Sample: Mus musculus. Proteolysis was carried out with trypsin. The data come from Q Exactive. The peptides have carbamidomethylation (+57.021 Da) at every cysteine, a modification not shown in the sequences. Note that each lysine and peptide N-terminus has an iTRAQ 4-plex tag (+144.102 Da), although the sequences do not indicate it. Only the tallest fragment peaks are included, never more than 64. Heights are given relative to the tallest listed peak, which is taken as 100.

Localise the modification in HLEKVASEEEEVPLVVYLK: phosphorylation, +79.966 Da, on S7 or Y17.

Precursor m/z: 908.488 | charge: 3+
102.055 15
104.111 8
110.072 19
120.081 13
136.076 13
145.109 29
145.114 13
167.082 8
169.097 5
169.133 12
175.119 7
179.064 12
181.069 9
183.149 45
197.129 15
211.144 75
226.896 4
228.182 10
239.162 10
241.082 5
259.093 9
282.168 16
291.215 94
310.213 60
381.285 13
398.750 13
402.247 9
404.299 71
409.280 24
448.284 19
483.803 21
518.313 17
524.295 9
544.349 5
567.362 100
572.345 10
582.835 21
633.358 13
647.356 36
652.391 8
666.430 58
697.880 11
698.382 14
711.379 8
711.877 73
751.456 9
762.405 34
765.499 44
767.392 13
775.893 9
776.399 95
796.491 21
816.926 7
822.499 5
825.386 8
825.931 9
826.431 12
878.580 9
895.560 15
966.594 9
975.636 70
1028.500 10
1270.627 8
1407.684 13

S7 fits y3 at 567.362, y4 at 666.430 and y7 at 975.636; the alternative, Y17, fails to. The modification sits at S7, so the peptide is HLEKVAS[Phospho]EEEEVPLVVYLK.

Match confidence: confident, 99%
Annotated peaks: 567.362 y3, 776.399 b11-H3PO4^2, 291.215 y1, 211.144 PL internal, 711.877 b10-H3PO4^2, 404.299 y2, 975.636 y7, 310.213 VPL internal, 666.430 y4, 183.149 PL-CO internal, 765.499 y5, 647.356 b9-H3PO4^2, 145.109 whole tag, 409.280 VPLV internal, 796.491 b4, 483.803 b6^2, 582.835 b8-H3PO4^2, 110.072 imm(H), 448.284 b5^2, 518.313 b7-H3PO4^2, 282.168 b1, 895.560 b5, 197.129 VP internal, 102.055 imm(E), 398.750 b4^2, 136.076 imm(Y), 169.133 VP-CO internal, 826.431 b12-H3PO4^2+i, 572.345 PLVVY internal, 966.594 b6, 524.295 b3, 825.931 b12-H3PO4^2, 259.093 EE internal, 878.580 y6, 402.247 EK internal, 825.386 b11^2, 241.082 EE-H2O internal